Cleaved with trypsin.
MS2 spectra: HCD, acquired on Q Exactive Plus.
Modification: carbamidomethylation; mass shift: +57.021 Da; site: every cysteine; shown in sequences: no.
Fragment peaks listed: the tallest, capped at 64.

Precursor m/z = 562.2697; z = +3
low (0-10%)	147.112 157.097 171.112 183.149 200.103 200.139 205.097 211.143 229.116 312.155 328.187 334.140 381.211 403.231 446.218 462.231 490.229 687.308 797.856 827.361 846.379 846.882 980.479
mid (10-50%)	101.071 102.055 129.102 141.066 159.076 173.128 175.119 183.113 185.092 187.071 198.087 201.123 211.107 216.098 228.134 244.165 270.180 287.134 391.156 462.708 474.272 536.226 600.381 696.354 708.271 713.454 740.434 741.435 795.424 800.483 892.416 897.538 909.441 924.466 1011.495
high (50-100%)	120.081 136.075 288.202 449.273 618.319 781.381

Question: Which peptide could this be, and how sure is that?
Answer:
1) GEFGVGSAAQYGSADLR [0.99]

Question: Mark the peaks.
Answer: 288.202 y2, 618.319 y6, 136.075 immonium Y, 120.081 immonium F, 781.381 y7, 187.071 b2, 159.076 a2, 201.123 int DL-CO, 101.071 immonium Q, 909.441 y8, 175.119 y1, 129.102 int GV-CO, 474.272 y4, 892.416 y8-NH3, 198.087 int GSA-H2O, 287.134 int GSAA, 391.156 b4, 102.055 immonium E, 216.098 int GSA, 157.097 int GV, 200.103 int AQ, 446.218 y8-H2O++, 403.231 y3, 980.479 y9, 687.308 b8-H2O, 205.097 int FG, 462.231 a5, 490.229 b5, 229.116 int DL, 334.140 b3